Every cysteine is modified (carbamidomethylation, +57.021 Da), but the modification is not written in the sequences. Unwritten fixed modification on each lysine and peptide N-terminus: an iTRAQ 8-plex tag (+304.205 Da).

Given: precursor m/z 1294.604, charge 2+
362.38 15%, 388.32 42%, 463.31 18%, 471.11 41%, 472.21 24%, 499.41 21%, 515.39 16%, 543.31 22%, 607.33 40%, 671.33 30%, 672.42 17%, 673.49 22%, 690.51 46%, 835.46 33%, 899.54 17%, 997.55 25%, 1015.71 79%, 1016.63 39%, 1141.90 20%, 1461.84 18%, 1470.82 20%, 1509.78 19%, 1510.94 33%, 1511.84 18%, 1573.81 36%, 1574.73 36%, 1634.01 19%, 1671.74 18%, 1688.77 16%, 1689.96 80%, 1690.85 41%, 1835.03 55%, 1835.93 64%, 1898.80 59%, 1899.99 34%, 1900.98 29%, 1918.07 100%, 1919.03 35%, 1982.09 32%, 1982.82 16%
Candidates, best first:
1. THFPLDVQW[+31.9898]NDLDYM[+15.9949]DAR, probability 35%
Peak labels: 671.33 (y5), 899.54 (y7), 1573.81 (y12), 1688.77 (y13), 1898.80 (y15), 543.31 (b2), 690.51 (b3), 1015.71 (b6), 1689.96 (b11), 1918.07 (b13), 997.55 (y8-NH3), 1671.74 (y13-NH3), 673.49 (b3-NH3), 515.39 (a2), 1016.63 (b6 iso1), 1574.73 (y12 iso1), 1690.85 (b11 iso1), 1899.99 (y15 iso1), 1919.03 (b13 iso1)

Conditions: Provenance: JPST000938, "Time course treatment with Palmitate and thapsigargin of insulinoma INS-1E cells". This one is from Rattus rattus. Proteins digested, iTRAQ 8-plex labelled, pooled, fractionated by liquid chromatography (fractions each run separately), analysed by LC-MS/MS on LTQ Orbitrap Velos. The peptides result from digestion with trypsin. Data were collected with CID fragmentation on LTQ Orbitrap Velos. Fragments were measured at unit resolution, so match them within 0.5 m/z.